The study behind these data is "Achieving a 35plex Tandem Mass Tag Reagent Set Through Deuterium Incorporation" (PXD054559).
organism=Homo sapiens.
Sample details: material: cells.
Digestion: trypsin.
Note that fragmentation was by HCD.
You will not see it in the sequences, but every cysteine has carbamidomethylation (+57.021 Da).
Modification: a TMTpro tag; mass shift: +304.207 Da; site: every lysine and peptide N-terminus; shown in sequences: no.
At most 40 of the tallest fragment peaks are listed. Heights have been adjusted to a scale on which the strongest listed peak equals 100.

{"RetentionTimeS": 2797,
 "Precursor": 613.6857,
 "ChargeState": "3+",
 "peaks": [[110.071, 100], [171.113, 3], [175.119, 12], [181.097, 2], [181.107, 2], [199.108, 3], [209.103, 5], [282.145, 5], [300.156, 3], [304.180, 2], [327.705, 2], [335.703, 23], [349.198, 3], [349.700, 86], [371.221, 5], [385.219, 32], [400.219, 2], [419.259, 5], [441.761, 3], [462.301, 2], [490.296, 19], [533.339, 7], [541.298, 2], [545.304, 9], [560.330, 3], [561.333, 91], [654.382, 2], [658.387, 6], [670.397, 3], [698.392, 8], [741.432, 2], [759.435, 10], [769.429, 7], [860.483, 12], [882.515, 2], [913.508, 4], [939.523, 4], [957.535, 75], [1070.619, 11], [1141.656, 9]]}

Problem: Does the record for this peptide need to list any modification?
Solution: The answer is no.

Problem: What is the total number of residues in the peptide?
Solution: 15 residues in total.

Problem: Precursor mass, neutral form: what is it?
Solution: Multiplying (m/z − 1.00728) by 3 gives a neutral mass of 1838.035 Da.

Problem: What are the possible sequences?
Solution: NAAHALPTTLGALER (confidence 0.99)

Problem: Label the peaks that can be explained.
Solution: [(175.119, "y(1)"), (545.304, "y(5)"), (658.387, "y(6)"), (759.435, "y(7)"), (860.483, "y(8)"), (957.535, "y(9)"), (1070.619, "y(10)"), (1141.656, "y(11)"), (419.259, "b(1)"), (490.296, "b(2)"), (561.333, "b(3)"), (698.392, "b(4)"), (349.700, "b(4)^2"), (769.429, "b(5)"), (385.219, "b(5)^2"), (882.515, "b(6)"), (441.761, "b(6)^2"), (400.219, "y(3)-NH3"), (741.432, "y(7)-H2O"), (371.221, "y(7)-H2O^2"), (939.523, "y(9)-H2O"), (462.301, "a(2)"), (533.339, "a(3)"), (670.397, "a(4)"), (171.113, "int. LG"), (181.097, "int. PT-H2O"), (181.107, "int. AH-CO"), (199.108, "int. PT"), (209.103, "int. AH"), (282.145, "int. PTT-H2O"), (300.156, "int. PTT"), (541.298, "int. PTTLGA"), (110.071, "immonium H")]

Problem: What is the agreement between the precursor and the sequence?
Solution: The m/z should be 613.6851 in theory, so the error is +1.0 ppm.

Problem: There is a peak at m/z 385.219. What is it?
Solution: What appears at m/z 385.219 is b(5)^2, namely the first 5 residues (NAAHA), charge 2+.

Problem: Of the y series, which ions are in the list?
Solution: y1, y5, y6, y7, y8, y9, y10 and y11.